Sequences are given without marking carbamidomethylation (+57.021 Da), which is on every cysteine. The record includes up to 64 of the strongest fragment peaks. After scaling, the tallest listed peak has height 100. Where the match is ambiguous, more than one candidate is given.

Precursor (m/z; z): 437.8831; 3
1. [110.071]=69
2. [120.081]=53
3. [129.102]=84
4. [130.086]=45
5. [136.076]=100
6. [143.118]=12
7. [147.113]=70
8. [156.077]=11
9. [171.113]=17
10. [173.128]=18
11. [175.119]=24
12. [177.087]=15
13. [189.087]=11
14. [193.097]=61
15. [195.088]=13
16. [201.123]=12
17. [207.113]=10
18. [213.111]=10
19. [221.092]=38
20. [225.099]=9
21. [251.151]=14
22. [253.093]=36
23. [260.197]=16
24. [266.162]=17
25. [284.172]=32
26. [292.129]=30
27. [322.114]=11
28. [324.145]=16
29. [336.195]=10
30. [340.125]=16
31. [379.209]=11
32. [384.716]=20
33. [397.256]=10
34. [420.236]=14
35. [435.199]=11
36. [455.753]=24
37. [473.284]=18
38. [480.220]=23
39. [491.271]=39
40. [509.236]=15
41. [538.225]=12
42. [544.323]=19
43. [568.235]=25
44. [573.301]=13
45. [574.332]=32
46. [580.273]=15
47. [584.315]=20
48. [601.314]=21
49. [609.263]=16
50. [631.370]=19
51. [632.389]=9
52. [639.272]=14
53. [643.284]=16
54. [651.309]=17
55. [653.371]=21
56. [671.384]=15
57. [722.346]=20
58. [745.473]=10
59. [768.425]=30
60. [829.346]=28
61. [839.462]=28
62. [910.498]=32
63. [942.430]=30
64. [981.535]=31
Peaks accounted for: {"147.113": "y1", "284.172": "y2", "397.256": "y3", "544.323": "y4", "253.093": "b2", "340.125": "b3", "568.235": "b5", "639.272": "b6", "129.102": "y1-H2O", "130.086": "y1-NH3", "266.162": "y2-H2O", "322.114": "b3-H2O", "435.199": "b4-H2O", "225.099": "a2", "110.071": "H immonium", "120.081": "F immonium"}
Call: DHSIDAEFIHK, probability 0.99
PTMs: none
Precursor mass error: +1.5 ppm
Matched intensity: 33%
Cleavages seen: 8 of 10
Termini: one end was not made by the enzyme
Order taken from the database: D1-H2, I4-D5

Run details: enzyme=trypsin. Acquired on Orbitrap Exploris 480 with HCD.